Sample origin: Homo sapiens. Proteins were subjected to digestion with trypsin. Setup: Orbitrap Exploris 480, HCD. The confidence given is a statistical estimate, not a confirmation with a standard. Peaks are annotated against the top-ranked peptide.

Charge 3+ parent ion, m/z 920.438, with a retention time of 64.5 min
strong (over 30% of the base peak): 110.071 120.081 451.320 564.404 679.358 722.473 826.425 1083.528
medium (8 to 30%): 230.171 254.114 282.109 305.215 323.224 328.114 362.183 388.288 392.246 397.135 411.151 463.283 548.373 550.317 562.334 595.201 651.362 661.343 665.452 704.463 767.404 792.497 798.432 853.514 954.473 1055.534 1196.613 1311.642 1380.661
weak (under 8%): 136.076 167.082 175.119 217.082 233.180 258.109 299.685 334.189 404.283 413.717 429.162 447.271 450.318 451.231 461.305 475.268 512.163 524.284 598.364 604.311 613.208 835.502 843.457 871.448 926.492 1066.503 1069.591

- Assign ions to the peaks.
  451.320: y1 +K(+304.21), 564.404: y2 +I, 665.452: y3 +T, 722.473: y4 +G, 853.514: y5 +M, 1069.591: y7 +DT, 392.246: b1 +(+304.21)-S, 463.283: b2 +A, 550.317: b3 +S, 679.358: b4 +E, 826.425: b5 +F, 1083.528: b7 +QE, 1196.613: b8 +L, 1311.642: b9 +D, 704.463: y4-H2O, 835.502: y5-H2O, 661.343: b4-H2O, 1066.503: b7-NH3, 1380.661: b10-H3PO4, 651.362: a4, 798.432: a5, 1055.534: a7, 217.082: internal-SE, 258.109: internal-QE, 328.114: internal-PDD, 429.162: internal-PDDT, 120.081: imm. F, 305.215: tag ion

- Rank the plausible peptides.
  (+304.21)-SASEFQELDS(+79.97)PDDTMGTIK(+304.21) (near certain)

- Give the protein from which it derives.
  Mitogen-activated protein kinase kinase kinase kinase 2 (MAP4K2, Q12851), residues 385 to 403.

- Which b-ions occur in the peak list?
  b1, b2, b3, b4, b5, b7, b8 and b9.

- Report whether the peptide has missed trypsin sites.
  No site was missed.

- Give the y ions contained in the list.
  y1, y2, y3, y4, y5 and y7.